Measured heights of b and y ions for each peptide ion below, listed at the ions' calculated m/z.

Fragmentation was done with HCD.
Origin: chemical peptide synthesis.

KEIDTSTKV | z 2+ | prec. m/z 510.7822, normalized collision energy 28
(118.086; 125) = y1,
(246.181; 375) = y2,
(258.145; 125) = b2,
(347.229; 125) = y3,
(371.229; 200) = b3,
(452.243; 150) = b8^2,
(486.256; 325) = b4,
(535.309; 375) = y5,
(587.304; 100) = b5,
(650.336; 350) = y6,
(674.336; 200) = b6,
(763.420; 825) = y7,
(775.383; 999) = b7,
(892.462; 925) = y8,
(903.478; 200) = b8

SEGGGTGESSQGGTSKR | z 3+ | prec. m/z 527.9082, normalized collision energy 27
(175.119; 10) = y1,
(217.082; 200) = b2,
(274.103; 20) = b3,
(454.233; 20) = y9^2,
(518.755; 20) = y10^2,
(547.265; 100) = y11^2,
(597.789; 40) = y12^2,
(605.337; 40) = y6,
(626.300; 70) = y13^2,
(654.811; 170) = y14^2,
(683.321; 999) = y15^2,
(733.395; 20) = y7,
(747.843; 20) = y16^2,
(820.427; 20) = y8,
(907.459; 40) = y9,
(1093.523; 10) = y11

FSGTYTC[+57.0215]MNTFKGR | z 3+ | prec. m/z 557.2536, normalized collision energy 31
(175.119; 210) = y1,
(232.140; 493) = y2,
(235.108; 542) = b2,
(254.156; 37) = y4^2,
(292.129; 37) = b3,
(360.235; 271) = y3,
(393.177; 25) = b4,
(507.236; 530) = y8^2,
(507.304; 284) = y4,
(608.352; 345) = y5,
(639.292; 888) = y10^2,
(689.816; 148) = y11^2,
(718.326; 987) = y12^2,
(722.394; 752) = y6,
(761.842; 801) = y13^2,
(853.435; 740) = y7,
(1013.466; 999) = y8,
(1114.513; 765) = y9,
(1277.577; 136) = y10

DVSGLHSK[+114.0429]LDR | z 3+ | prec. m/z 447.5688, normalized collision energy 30
(175.119; 90) = y1,
(215.103; 100) = b2,
(290.146; 20) = y2,
(302.135; 10) = b3,
(403.230; 30) = y3,
(435.233; 320) = y6^2,
(491.775; 60) = y7^2,
(520.286; 100) = y8^2,
(563.802; 999) = y9^2,
(645.368; 60) = y4,
(732.400; 260) = y5,
(869.459; 100) = y6

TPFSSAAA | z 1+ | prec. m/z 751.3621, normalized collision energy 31
(199.108; 519) = b2,
(346.176; 769) = b3,
(433.208; 999) = b4,
(520.240; 220) = b5,
(591.277; 300) = b6,
(650.314; 120) = y7,
(662.314; 310) = b7

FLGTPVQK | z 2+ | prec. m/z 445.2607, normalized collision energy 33
(147.113; 250) = y1,
(236.150; 10) = y4^2,
(261.160; 160) = b2,
(275.171; 340) = y2,
(318.181; 40) = b3,
(374.240; 60) = y3,
(471.293; 999) = y4,
(572.340; 70) = y5,
(629.362; 899) = y6,
(742.446; 220) = y7